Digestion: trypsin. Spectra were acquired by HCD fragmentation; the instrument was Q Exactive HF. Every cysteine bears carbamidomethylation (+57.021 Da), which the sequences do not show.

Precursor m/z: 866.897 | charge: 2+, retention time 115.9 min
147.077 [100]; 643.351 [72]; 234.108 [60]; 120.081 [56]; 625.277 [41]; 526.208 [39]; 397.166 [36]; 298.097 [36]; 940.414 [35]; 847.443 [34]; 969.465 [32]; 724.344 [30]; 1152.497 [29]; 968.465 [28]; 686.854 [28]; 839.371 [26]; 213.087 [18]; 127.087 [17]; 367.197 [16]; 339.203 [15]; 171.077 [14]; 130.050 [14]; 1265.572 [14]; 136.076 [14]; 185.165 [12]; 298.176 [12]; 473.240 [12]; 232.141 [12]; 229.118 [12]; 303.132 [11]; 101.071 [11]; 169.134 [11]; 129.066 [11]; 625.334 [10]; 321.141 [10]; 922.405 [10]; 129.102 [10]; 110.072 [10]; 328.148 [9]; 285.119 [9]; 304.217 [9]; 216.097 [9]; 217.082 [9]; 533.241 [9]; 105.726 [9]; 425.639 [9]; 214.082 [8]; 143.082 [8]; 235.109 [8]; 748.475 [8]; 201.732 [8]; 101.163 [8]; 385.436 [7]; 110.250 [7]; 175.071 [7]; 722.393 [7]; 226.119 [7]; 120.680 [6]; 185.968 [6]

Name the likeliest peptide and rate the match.
CHVEVVDTPDIFSSQ (99%)

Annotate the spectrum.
[(147.077, "y1"), (234.108, "y2"), (120.081, "F immonium"), (625.277, "b5"), (526.208, "b4"), (397.166, "b3"), (298.097, "b2"), (940.414, "b8"), (724.344, "b6"), (1152.497, "b10"), (839.371, "b7"), (213.087, "int PD"), (130.050, "y1-NH3"), (1265.572, "b11"), (473.240, "int PDIF"), (229.118, "int VE"), (303.132, "y3-H2O"), (101.071, "Q immonium"), (129.066, "y1-H2O"), (321.141, "y3"), (922.405, "b8-H2O"), (110.072, "H immonium"), (216.097, "y2-H2O"), (217.082, "y2-NH3"), (235.109, "int FS"), (175.071, "int SS")]

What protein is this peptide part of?
GTPase IMAP family member 1 (GIMAP1, Q8WWP7), residues 76 to 90.

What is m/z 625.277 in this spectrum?
Peak m/z 625.277 -> b5: the first 5 residues (CHVEV), charge 1+.

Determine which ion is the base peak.
m/z 147.077, ion y1, the last residue (Q), charge 1+.

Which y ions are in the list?
y1, y2 and y3.